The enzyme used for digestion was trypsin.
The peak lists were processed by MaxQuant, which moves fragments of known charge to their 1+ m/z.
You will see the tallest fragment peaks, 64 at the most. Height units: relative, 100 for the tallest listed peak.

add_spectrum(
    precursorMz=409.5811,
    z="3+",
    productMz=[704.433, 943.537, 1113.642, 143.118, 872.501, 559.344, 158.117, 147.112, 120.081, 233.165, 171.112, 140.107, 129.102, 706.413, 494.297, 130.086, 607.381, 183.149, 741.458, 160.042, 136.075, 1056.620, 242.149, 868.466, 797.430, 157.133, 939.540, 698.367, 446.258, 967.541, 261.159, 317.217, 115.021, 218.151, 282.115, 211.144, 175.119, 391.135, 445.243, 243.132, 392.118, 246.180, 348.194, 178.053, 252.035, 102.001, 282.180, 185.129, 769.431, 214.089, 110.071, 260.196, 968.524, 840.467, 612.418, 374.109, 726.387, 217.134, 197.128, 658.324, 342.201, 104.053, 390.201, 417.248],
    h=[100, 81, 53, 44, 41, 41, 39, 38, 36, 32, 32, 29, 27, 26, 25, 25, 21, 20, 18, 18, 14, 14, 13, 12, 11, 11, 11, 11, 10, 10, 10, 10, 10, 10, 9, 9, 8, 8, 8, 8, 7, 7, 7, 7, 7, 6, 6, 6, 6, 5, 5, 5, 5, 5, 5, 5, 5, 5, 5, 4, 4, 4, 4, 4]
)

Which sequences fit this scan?
LGLAMERPLVK (confidence 99%)

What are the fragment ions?
147.112 → y1
246.180 → y2
612.418 → y5
741.458 → y6
872.501 → y7
943.537 → y8
1056.620 → y9
1113.642 → y10
171.112 → b2
868.466 → b8
129.102 → y1-H2O
130.086 → y1-NH3
143.118 → a2
242.149 → internal GLA
104.053 → M immonium

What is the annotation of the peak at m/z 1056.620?
The peak at m/z 1056.620 is assigned to y9, which represents the last 9 residues (LAMERPLVK), charge 1+.

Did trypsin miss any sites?
Missed cleavages: none.